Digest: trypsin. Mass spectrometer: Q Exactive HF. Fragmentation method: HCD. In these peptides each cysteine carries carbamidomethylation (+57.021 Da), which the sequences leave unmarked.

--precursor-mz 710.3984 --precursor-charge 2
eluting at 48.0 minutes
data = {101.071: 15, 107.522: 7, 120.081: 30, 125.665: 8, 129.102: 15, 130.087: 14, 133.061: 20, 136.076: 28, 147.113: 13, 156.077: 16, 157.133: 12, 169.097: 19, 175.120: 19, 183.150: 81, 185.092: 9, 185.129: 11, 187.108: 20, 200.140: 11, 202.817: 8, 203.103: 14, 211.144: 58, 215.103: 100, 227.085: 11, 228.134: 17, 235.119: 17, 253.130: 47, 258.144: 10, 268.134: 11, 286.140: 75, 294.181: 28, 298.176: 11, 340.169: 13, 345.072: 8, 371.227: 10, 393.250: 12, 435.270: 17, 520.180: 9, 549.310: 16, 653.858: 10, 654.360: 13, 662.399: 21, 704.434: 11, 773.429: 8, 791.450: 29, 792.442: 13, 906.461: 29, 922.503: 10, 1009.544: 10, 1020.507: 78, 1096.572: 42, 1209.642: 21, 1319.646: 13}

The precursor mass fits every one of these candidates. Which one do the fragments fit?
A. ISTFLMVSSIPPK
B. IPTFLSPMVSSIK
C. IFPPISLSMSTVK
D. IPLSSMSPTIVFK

D, peptide IPLSSMSPTIVFK.

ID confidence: high
Peak identities:
* 120.081 = immonium F
* 129.102 = y1-H2O
* 130.087 = y1-NH3
* 147.113 = y1
* 183.150 = a2
* 211.144 = b2
* 294.181 = y2
* 298.176 = int. PLS
* 393.250 = y3
* 653.858 = y12^2
* 654.360 = y12^2 iso1
* 704.434 = y6
* 922.503 = y8
* 1009.544 = y9
* 1096.572 = y10
Probably co-isolated: VDALNDEINFLR (2+, m/z 709.87): y1 175.120, b2 215.103, b3 286.140, y3 435.270, y4 549.310, y5 662.399, y8 1020.507